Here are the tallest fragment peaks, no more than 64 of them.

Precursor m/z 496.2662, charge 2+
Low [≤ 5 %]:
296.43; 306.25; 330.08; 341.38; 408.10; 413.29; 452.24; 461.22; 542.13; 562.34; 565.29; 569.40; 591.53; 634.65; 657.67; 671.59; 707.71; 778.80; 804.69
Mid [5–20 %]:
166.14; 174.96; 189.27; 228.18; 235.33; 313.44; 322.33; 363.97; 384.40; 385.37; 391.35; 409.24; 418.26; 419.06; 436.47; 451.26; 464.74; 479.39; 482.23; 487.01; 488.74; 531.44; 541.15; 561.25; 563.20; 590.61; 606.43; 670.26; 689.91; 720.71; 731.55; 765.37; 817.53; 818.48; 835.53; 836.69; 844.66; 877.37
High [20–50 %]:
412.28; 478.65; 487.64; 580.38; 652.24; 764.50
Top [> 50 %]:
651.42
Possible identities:
1) GVALAEEFR [secure]
Modified residues: none
Formula: C44H70N12O14
Monoisotopic mass: 990.5134 Da
Precursor mass error: +4.4 ppm
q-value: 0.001
From protein: beta-glucosidase (M408DRAFT_332491, A0A0C3AVE9)
Order not shown by the fragments: G1-V2, F8-R9
Assignments:
651.42 y5
652.24 y5 isotope
487.64 p-18^2
580.38 y4
764.50 y6
412.28 b5
322.33 y2
418.26 y7^2
835.53 y7
765.37 y6 isotope
817.53 b8 or y7-18
228.18 b3
451.26 y3
670.26 b7
413.29 b5 isotope
452.24 y3 isotope
341.38 b4

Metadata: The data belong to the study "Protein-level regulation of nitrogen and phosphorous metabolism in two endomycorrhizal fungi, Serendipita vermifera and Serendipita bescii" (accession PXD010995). The specimen is from Serendipita vermifera MAFF 305830. Experimental condition: method: 2D LC-MS/MS, LTQ Orbitrap. Protein cleavage by trypsin. Expect fragment mass errors of up to 0.5 m/z.